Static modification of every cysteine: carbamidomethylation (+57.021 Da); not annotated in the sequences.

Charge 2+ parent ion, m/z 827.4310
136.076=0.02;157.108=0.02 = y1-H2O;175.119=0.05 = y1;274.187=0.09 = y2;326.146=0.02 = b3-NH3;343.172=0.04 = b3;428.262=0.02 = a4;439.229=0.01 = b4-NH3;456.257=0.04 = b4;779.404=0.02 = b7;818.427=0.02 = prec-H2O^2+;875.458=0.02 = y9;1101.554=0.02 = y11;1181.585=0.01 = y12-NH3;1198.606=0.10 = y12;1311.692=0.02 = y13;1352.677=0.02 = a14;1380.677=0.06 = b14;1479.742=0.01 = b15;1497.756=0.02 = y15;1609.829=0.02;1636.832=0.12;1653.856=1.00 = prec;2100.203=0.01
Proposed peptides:
1. RGEIPPELSGTGGEVR - 90%
PTMs: none | Chemical formula: C69H116N22O25 | Monoisotopic mass: 1652.8482 Da | Precursor error: -0.5 ppm | Share of listed intensity explained: 90% | Bonds covered: 7 of 15 | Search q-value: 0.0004 | Measured neutral mass: 1652.847 Da

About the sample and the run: Species listed for the study: Spodoptera frugiperda and Trichoplusia ni. Sample conditions: strain: Sf21; material: cells; extract: tryptic peptides, high pH reversed-phase prefractionated; method: MaxQuant Andromeda peak list, HCD FTMS. The proteins underwent trypsin digestion. Fragment m/z values are singly charged equivalents where a charge could be assigned, and as recorded otherwise.